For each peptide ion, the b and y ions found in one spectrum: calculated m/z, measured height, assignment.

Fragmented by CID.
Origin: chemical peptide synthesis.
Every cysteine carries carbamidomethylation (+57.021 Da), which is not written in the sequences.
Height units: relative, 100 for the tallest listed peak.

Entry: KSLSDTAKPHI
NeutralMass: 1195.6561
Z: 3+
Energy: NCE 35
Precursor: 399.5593
mz: [132.102,269.161,283.176,333.700,366.214,391.214,434.730,464.759,491.272,494.309,531.277,533.288,534.788,565.346,632.325,666.393,703.362,868.452]
I: [5,3,3,51,8,29,10,3,12,5,12,38,100,5,1,3,1,3]
ion: ["y1","y2","y5++","y6++","y3","y7++","y8++","b9++","y9++","y4","b5","b10++","y10++","y5","b6","y6","b7","y8"]

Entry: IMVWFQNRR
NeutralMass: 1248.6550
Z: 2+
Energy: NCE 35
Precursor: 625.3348
mz: [245.132,287.164,331.220,344.200,360.699,445.263,453.738,503.272,530.280,538.279,568.793,573.322,677.348,720.390,906.469,1005.538,1075.551]
I: [21,1,2,7,3,7,11,15,7,100,7,4,3,5,5,4,17]
ion: ["b2","y4++","y2","b3","y5++","y3","y6++","y7++","b4","b8++","y8++","y4","b5","y5","y6","y7","b8"]

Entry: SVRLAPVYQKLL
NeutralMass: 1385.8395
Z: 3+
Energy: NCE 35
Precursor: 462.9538
mz: [245.186,251.173,264.169,312.695,332.705,362.229,373.281,430.766,443.761,501.340,507.790,527.330,571.838,600.877,624.383,628.380,664.403,723.451,763.471,860.524,886.515]
I: [2,2,6,45,54,66,9,49,28,26,6,28,14,5,2,100,69,31,5,4,1]
ion: ["y2","y4++","b5++","b6++","y5++","b7++","y3","y7++","b8++","y4","b9++","b5","b10++","y10++","b6","b11++","y5","b7","y6","y7","b8"]

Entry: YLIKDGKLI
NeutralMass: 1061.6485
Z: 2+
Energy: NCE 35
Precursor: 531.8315
mz: [245.186,259.670,277.155,317.184,337.216,373.281,390.239,393.758,409.742,430.302,450.300,466.284,518.334,545.329,633.361,673.424,690.382,786.508,818.477,899.592,931.561]
I: [19,2,66,1,2,3,11,25,3,17,16,100,3,11,19,42,3,83,48,2,7]
ion: ["y2","b4++","b2","b5++","y6++","y3","b3","y7++","b7++","y4","y8++","b8++","b4","y5","b5","y6","b6","y7","b7","y8","b8"]

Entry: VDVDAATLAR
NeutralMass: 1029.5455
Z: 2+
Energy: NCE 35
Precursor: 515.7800
mz: [175.119,215.103,246.156,314.171,359.240,408.732,429.198,460.288,466.246,500.235,531.325,571.272,602.362,672.320,717.389,785.404,816.457,856.441,931.484]
I: [5,34,19,19,25,29,23,65,1,36,80,33,50,9,100,15,91,7,13]
ion: ["y1","b2","y2","b3","y3","y8++","b4","y4","y9++","b5","y5","b6","y6","b7","y7","b8","y8","b9","y9"]

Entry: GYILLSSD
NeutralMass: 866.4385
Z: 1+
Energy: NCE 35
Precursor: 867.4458
mz: [308.109,334.176,421.193,447.260,534.277,560.344,647.361,734.408,810.424]
I: [2,15,7,38,31,100,79,43,2]
ion: ["y3","b3","y4","b4","y5","b5","y6","b7","y7"]